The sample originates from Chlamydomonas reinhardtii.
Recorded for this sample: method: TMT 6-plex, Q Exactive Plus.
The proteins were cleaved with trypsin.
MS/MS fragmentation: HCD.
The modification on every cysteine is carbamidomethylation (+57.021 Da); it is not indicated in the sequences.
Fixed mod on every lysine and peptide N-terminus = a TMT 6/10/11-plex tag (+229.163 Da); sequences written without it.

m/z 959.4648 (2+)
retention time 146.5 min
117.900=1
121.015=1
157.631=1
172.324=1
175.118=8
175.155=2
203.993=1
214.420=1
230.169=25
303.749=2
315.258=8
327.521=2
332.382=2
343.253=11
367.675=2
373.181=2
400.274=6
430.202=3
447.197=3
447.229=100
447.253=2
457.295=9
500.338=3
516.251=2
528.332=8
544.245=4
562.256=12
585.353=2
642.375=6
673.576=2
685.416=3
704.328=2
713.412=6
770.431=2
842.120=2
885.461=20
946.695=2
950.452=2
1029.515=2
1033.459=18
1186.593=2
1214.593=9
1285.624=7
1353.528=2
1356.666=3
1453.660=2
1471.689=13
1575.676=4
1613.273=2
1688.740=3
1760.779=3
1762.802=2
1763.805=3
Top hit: LGGAGGAGDGSGQAAN(+0.98)GGGTR
How sure: 0.99
PTMs: deamidation on N16
Formula: C72[13C]4H125N26[15N]O31
Calculated monoisotopic mass: 1916.9139 Da
Intensity explained: 87%
Source protein: Uncharacterized protein (CHLRE_03g168000v5, A0A2K3DWV8)
Position in protein: 145-165
Taxon: Chlamydomonas reinhardtii
Measured neutral mass: 1916.915 Da
Fragment matches: y1+ = 175.118; y5+ = 447.229; y6+ = 562.256; y8+ = 704.328; y12+ = 1033.459; y20+ = 1575.676; b1+ = 343.253; b2+ = 400.274; b3+ = 457.295; b4+ = 528.332; b5+ = 585.353; b6+ = 642.375; b7+ = 713.412; b8+ = 770.431; b9+ = 885.461; b11+ = 1029.515; b13+ = 1214.593; b14+ = 1285.624; b15+ = 1356.666; b16+ = 1471.689; y4-NH3+ = 373.181; y5-NH3+ = 430.202; y6-H2O+ = 544.245; a1+ = 315.258; a4+ = 500.338; a7+ = 685.416; a13+ = 1186.593; parent-H2O++ = 950.452; cleaved tag = 230.169